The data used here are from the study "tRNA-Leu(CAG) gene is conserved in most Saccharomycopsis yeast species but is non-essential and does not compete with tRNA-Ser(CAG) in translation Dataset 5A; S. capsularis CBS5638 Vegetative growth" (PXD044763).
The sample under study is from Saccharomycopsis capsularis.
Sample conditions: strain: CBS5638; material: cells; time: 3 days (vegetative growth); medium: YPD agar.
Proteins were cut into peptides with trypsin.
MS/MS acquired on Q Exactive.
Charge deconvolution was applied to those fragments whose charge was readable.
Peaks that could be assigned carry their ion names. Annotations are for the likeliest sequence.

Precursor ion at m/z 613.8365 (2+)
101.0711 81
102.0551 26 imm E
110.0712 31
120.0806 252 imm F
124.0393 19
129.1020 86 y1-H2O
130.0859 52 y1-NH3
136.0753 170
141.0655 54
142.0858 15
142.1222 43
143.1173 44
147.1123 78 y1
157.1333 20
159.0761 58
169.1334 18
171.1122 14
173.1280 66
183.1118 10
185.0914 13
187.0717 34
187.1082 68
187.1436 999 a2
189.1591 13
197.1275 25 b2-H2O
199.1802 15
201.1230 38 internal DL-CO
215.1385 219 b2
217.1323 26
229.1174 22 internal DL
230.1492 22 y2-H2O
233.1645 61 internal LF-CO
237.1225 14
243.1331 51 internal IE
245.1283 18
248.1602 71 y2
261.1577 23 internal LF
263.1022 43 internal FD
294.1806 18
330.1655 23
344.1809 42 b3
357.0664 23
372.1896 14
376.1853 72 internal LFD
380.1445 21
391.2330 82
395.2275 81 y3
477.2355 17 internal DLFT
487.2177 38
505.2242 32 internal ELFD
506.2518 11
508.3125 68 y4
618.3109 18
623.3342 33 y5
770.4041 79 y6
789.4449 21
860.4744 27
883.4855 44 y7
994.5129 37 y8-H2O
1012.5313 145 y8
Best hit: TIELFDLFTK, 99%
Modifications: none; Formula: C59H91N11O17; Calculated monoisotopic mass: 1225.6594 Da; Precursor mass error: -0.8 ppm; Intensity explained: 70%; Cleavages seen: 8 of 9; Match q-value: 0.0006; Protein: RING-type E3 ubiquitin transferase (DASC09_007590, A0AAV5QGD4); Location: 879-888; Stretches of unproven order: T1-I2